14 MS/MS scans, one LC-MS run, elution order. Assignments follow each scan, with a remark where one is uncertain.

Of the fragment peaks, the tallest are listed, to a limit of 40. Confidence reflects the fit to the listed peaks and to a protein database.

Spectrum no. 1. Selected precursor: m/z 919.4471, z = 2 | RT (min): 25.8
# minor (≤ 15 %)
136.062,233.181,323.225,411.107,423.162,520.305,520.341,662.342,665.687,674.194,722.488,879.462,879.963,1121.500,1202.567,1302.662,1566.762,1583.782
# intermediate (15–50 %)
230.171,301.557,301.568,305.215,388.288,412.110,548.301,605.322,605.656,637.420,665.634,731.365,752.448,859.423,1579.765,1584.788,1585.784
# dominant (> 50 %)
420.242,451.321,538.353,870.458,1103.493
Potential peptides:
#1 (tmtpro)-DQGGS(ph)QEDVSK(tmtpro) (very strong)
PTMs: a TMTpro tag on the N-terminus, phosphorylation on S5 and a TMTpro tag on K11 | Source protein: Erythrocyte membrane protein band 4.1 like 1 (Epb41l1, E9PV14)
Matched peaks: y1 at 451.321; y2 at 538.353; y3 at 637.420; y4 at 752.448; b1 at 420.242; b2 at 548.301; b3 at 605.322; b4 at 662.342; y2-18 at 520.341; b5-98 at 731.365; b6-98 at 859.423; b8-98 at 1103.493; b9-98 at 1202.567; a2 at 520.305; parent-98(2+) at 870.458; cleaved tag at 305.215

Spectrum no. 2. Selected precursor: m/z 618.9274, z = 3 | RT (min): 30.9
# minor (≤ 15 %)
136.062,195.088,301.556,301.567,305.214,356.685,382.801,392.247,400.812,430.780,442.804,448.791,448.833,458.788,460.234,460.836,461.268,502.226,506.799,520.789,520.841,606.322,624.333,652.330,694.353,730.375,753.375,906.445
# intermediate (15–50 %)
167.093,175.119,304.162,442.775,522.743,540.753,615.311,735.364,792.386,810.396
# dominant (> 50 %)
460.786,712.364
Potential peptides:
#1 (tmtpro)-SS(ph)YEGHPLS(ph)EER (strong)
PTMs: a TMTpro tag on the N-terminus, phosphorylation on S2 and phosphorylation on S9 | Source protein: Secretogranin-1 (Chgb, P16014)
Matched peaks: y1 at 175.119; y2 at 304.162; b1 at 392.247; y4-98 at 502.226; y5-98 at 615.311; y6-98 at 712.364; y6-98(2+) at 356.685; y8-98 at 906.445; b2-98 at 461.268; b3-98 at 624.333; b4-98 at 753.375; b5-98 at 810.396; internal GH-28 at 167.093; internal GH at 195.088; cleaved tag at 305.214

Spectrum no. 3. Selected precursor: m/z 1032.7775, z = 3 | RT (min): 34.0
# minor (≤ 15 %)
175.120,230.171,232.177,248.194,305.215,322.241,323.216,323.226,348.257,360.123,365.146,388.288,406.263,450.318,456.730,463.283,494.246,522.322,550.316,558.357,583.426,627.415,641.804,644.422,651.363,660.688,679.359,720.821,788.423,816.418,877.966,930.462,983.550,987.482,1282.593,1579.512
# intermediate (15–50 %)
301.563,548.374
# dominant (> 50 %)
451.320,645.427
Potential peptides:
#1 (tmtpro)-TGSEHNGPM(ox)DGQSGS(ph)ETS(ph)PDPPK(tmtpro) (very weak)
#2 (tmtpro)-TGSEHNGPM(ox)DGQS(ph)GSETS(ph)PDPPK(tmtpro) (very weak)
#3 (tmtpro)-TGSEHNGPM(ox)DGQSGSET(ph)S(ph)PDPPK(tmtpro) (very weak)
#4 (tmtpro)-TGSEHNGPM(ox)DGQSGS(ph)ET(ph)SPDPPK(tmtpro) (very weak)
Matched peaks for the leading candidate: y1 at 451.320; y2 at 548.374; y3 at 645.427; y3(2+) at 323.216; b1 at 406.263; b2 at 463.283; b3 at 550.316; b4 at 679.359; b5 at 816.418; b6 at 930.462; b7 at 987.482; b7(2+) at 494.246; y3-18 at 627.415; b6-18(2+) at 456.730; b10-64 at 1282.593; a3 at 522.322; a4 at 651.363; a5 at 788.423; internal PM(ox)D at 360.123; cleaved tag at 305.215

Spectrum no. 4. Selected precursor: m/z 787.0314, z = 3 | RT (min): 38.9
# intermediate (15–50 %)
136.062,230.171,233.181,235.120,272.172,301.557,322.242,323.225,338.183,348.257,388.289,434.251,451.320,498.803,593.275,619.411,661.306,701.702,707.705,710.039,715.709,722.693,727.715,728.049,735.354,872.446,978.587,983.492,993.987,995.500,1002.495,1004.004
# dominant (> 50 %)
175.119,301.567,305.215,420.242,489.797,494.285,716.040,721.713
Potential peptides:
#1 (tmtpro)-DK(tmtpro)GS(ph)PHSEGS(ph)DRYR (moderate)
#2 (tmtpro)-DK(tmtpro)GS(ph)PHS(ph)EGSDRYR (very weak)
Source protein: Glutamate receptor ionotropic, NMDA 2A (Grin2a, P35436)
Matched peaks for the leading candidate: y1 at 175.119; y2 at 338.183; y3 at 494.285; b1 at 420.242; y6-98 at 735.354; y10-98(2+) at 593.275; b4-98 at 978.587; b4-98(2+) at 489.797; cleaved tag at 305.215

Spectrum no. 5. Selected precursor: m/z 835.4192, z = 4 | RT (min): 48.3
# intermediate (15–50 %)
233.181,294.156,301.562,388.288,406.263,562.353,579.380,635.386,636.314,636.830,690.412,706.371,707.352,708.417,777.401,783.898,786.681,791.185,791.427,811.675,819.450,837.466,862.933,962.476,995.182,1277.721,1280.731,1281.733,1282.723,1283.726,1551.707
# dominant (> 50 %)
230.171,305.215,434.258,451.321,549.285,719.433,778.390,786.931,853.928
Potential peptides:
#1 (tmtpro)-ENSAAPS(ph)PGRPQSAS(ph)PAK(tmtpro)EEQK(tmtpro) (weak)
#2 (tmtpro)-ENSAAPS(ph)PGRPQS(ph)ASPAK(tmtpro)EEQK(tmtpro) (very weak)
#3 (tmtpro)-ENSAAPSPGRPQS(ph)AS(ph)PAK(tmtpro)EEQK(tmtpro) (very weak)
Source protein: Paralemmin-1 (Palm, Q9Z0P4)
Matched peaks for the leading candidate: y1 at 451.321; y2 at 579.380; y3 at 708.417; y4 at 837.466; y5(2+) at 635.386; y7(2+) at 719.433; b1 at 434.258; b4 at 706.371; b5 at 777.401; y2-17 at 562.353; y3-18 at 690.412; y4-18 at 819.450; a1 at 406.263; cleaved tag at 305.215

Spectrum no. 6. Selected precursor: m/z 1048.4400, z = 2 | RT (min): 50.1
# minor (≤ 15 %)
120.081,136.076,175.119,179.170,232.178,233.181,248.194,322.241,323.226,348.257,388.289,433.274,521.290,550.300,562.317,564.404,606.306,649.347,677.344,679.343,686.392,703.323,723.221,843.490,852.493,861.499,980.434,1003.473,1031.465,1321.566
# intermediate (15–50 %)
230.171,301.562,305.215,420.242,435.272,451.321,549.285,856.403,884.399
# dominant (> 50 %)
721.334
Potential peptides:
#1 (tmtpro)-QEDS(ph)QGSGEDEDFIR (weak)
#2 (tmtpro)-QEDSQGS(ph)GEDEDFIR (weak)
Source protein: Protein piccolo (Pclo, Q9QYX7)
Matched peaks for the leading candidate: y1 at 175.119; y3 at 435.272; y4 at 550.300; y5 at 679.343; y8 at 980.434; b1 at 433.274; b2 at 562.317; b3 at 677.344; y12-98 at 1321.566; a3 at 649.347; immonium F at 120.081; cleaved tag at 305.215

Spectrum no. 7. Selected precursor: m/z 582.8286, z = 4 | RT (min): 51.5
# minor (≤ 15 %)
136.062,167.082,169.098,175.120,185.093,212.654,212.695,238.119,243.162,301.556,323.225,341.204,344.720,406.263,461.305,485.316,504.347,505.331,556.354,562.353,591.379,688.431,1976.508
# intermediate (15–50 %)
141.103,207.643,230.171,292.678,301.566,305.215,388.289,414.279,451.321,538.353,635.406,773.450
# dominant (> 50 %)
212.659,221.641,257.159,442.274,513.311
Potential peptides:
#1 (tmtpro)-HAAPAPSAK(tmtpro)SS(ph)PSK(tmtpro) (moderate)
#2 (tmtpro)-HAAPAPS(ph)AK(tmtpro)SSPSK(tmtpro) (very weak)
#3 (tmtpro)-HAAPAPSAK(tmtpro)S(ph)SPSK(tmtpro) (very weak)
Source protein: Dihydropyrimidinase-related protein 1 (Crmp1, P97427)
Matched peaks for the leading candidate: y1 at 451.321; y2 at 538.353; y3 at 635.406; b1 at 442.274; b1(2+) at 221.641; b2 at 513.311; b2(2+) at 257.159; b3(2+) at 292.678; b4(2+) at 341.204; a1 at 414.279; a2 at 485.316; a3 at 556.354; internal AP-28 at 141.103; internal PS-18 at 167.082; internal AP at 169.098; internal PS at 185.093; internal AK(tmtpro) at 504.347; internal SAK(tmtpro) at 591.379; internal PSAK(tmtpro) at 688.431; cleaved tag at 305.215

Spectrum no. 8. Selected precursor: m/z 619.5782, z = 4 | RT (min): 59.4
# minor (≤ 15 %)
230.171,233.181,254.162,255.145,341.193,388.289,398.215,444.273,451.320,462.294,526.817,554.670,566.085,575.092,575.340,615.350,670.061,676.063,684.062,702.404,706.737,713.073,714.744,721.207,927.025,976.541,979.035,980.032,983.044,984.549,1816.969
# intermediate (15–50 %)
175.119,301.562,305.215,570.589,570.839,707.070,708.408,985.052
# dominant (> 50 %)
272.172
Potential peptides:
#1 (tmtpro)-GK(tmtpro)EELSAS(ph)GK(tmtpro)GS(ph)PR (weak)
#2 (tmtpro)-GK(tmtpro)EELS(ph)ASGK(tmtpro)GS(ph)PR (weak)
Source protein: Apoptosis-inducing factor 3 (Aifm3, Q3TY86)
Matched peaks for the leading candidate: y1 at 175.119; y2 at 272.172; b3(2+) at 462.294; b4(2+) at 526.817; y2-18 at 254.162; y2-17 at 255.145; y3-98 at 341.193; y4-98 at 398.215; y6-98(2+) at 444.273; cleaved tag at 305.215

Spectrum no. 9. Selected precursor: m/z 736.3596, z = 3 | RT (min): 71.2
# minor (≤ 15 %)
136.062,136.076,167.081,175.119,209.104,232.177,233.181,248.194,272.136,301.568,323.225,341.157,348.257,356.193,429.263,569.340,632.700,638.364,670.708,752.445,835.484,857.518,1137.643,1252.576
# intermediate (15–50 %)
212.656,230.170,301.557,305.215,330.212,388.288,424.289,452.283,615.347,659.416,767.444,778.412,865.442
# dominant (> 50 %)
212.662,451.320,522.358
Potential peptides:
#1 (tmtpro)-FYYSSGSSS(ph)PTHAK(tmtpro) (weak)
#2 (tmtpro)-FYYSSGS(ph)SSPTHAK(tmtpro) (very weak)
#3 (tmtpro)-FYYSS(ph)GSSSPTHAK(tmtpro) (very weak)
#4 (tmtpro)-FYYSSGSS(ph)SPTHAK(tmtpro) (very weak)
Source protein: Claudin-11 (Cldn11, Q60771)
Matched peaks for the leading candidate: y1 at 451.320; y2 at 522.358; y3 at 659.416; y3(2+) at 330.212; y5 at 857.518; y5(2+) at 429.263; b1 at 452.283; b2 at 615.347; b3 at 778.412; b4 at 865.442; b9-98 at 1252.576; a1 at 424.289; internal HA at 209.104; immonium Y at 136.076; cleaved tag at 305.215

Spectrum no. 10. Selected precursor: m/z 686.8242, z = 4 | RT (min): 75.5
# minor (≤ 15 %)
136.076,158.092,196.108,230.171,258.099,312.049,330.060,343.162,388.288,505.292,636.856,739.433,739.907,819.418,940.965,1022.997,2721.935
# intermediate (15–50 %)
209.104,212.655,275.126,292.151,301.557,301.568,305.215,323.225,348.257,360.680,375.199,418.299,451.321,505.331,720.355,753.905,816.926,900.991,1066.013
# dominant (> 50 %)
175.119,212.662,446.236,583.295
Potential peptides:
#1 (tmtpro)-LSYAGGRPPS(ph)YAGS(ph)PVHHAAER (moderate)
#2 (tmtpro)-LSYAGGRPPS(ph)Y(ph)AGSPVHHAAER (very weak)
Source protein: SRC kinase signaling inhibitor 1 (Srcin1, Q9QWI6)
Matched peaks for the leading candidate: y1 at 175.119; y3 at 375.199; y4 at 446.236; y5 at 583.295; y5(2+) at 292.151; y6 at 720.355; y6(2+) at 360.680; y7 at 819.418; b1 at 418.299; b2 at 505.331; b4 at 739.433; b7(2+) at 505.292; y1-17 at 158.092; b10-98(2+) at 636.856; b12-98(2+) at 753.905; internal HA at 209.104; internal HH at 275.126; immonium Y at 136.076; cleaved tag at 305.215

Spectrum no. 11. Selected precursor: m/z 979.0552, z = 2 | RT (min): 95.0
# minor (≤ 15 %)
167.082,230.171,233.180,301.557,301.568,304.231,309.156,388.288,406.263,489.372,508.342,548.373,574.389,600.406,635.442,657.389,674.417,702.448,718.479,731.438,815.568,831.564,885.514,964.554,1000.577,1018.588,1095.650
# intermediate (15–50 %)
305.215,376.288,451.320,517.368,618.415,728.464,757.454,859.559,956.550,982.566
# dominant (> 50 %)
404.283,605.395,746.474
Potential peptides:
#1 (tmtpro)-VITQIPGATS(ph)PGK(tmtpro) (strong)
#2 (tmtpro)-VITQIPGAT(ph)SPGK(tmtpro) (very weak)
PTMs: a TMTpro tag on the N-terminus, phosphorylation on S10 and a TMTpro tag on K13 | Source protein: G protein-regulated inducer of neurite outgrowth 1 (Gprin1, Q3UNH4)
Matched peaks for the leading candidate: y1 at 451.320; y2 at 508.342; y3 at 605.395; b1 at 404.283; b2 at 517.368; b3 at 618.415; b4 at 746.474; b5 at 859.559; y4-98 at 674.417; y8-98 at 1000.577; b3-18 at 600.406; b4-18 at 728.464; a1 at 376.288; a2 at 489.372; a4 at 718.479; a5 at 831.564; cleaved tag at 305.215

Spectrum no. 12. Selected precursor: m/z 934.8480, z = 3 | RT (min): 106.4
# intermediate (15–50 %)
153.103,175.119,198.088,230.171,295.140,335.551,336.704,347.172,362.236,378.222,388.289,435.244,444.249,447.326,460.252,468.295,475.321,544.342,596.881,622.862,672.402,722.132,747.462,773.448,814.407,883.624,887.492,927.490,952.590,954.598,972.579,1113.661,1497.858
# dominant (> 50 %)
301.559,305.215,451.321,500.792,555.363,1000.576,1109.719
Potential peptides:
#1 (tmtpro)-GIS(ph)QTNLITTVT(ph)PEK(tmtpro)K(tmtpro) (moderate)
#2 (tmtpro)-GISQT(ph)NLITTVT(ph)PEK(tmtpro)K(tmtpro) (very weak)
Matched peaks for the leading candidate: y1 at 451.321; y2 at 883.624; y4 at 1109.719; y4(2+) at 555.363; b1 at 362.236; b2 at 475.321; y5-98(2+) at 596.881; y8-98(2+) at 747.462; b3-98 at 544.342; b4-98 at 672.402; b5-98 at 773.448; b6-98 at 887.492; b7-98 at 1000.576; b8-98 at 1113.661; a2 at 447.326; cleaved tag at 305.215

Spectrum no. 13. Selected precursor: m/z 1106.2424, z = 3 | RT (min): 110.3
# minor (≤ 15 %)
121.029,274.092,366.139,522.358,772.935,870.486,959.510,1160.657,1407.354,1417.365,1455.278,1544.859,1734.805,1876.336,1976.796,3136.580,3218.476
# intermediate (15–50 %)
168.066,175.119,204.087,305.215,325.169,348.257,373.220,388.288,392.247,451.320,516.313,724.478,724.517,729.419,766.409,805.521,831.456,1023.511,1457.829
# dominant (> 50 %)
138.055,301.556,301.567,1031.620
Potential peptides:
#1 (tmtpro)-NM(ox)TVEQLLTGS(ph)PTSPTVEPEK(tmtpro)PTR (weak)
#2 (tmtpro)-NM(ox)TVEQLLTGSPT(ph)SPTVEPEK(tmtpro)PTR (very weak)
#3 (tmtpro)-NM(ox)TVEQLLT(ph)GSPTSPTVEPEK(tmtpro)PTR (very weak)
Source protein: (E3-independent) E2 ubiquitin-conjugating enzyme UBE2O (Ube2o, Q6ZPJ3)
Matched peaks for the leading candidate: y1 at 175.119; y3 at 373.220; y4 at 805.521; y6 at 1031.620; y6(2+) at 516.313; y7 at 1160.657; y10 at 1457.829; y10(2+) at 729.419; y11 at 1544.859; y11(2+) at 772.935; b4 at 766.409; b6 at 1023.511; b5-64 at 831.456; b6-64 at 959.510; cleaved tag at 305.215

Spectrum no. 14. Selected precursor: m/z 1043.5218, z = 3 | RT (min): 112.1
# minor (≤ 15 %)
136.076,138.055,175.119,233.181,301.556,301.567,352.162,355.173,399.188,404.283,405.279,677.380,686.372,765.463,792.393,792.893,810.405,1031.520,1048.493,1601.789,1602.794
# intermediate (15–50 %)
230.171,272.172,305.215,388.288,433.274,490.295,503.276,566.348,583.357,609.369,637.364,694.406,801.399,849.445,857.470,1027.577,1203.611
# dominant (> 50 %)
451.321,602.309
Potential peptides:
#1 (tmtpro)-QGFPDRES(ph)PVSDLTSTGLYQDK(tmtpro) (very strong)
PTMs: a TMTpro tag on the N-terminus, phosphorylation on S8 and a TMTpro tag on K22 | Source protein: Microtubule-associated protein 1B (Map1b, P14873)
Matched peaks: y1 at 451.321; y2 at 566.348; y3 at 694.406; y4 at 857.470; y6 at 1027.577; b1 at 433.274; b2 at 490.295; b3 at 637.364; b5 at 849.445; b6(2+) at 503.276; y3-17 at 677.380; b8-98 at 1203.611; b8-98(2+) at 602.309; b12-98 at 1601.789; b12-98(2+) at 801.399; a1 at 405.279; a3 at 609.369; internal PVSD at 399.188; immonium Y at 136.076; cleaved tag at 305.215; b12-98 isotope at 1602.794

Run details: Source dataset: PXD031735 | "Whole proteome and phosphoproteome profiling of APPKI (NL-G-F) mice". Origin (species): Mus musculus. Conditions of this sample: material: brain. Peptides were generated by digestion with trypsin. MS2 spectra: HCD, acquired on Q Exactive HF.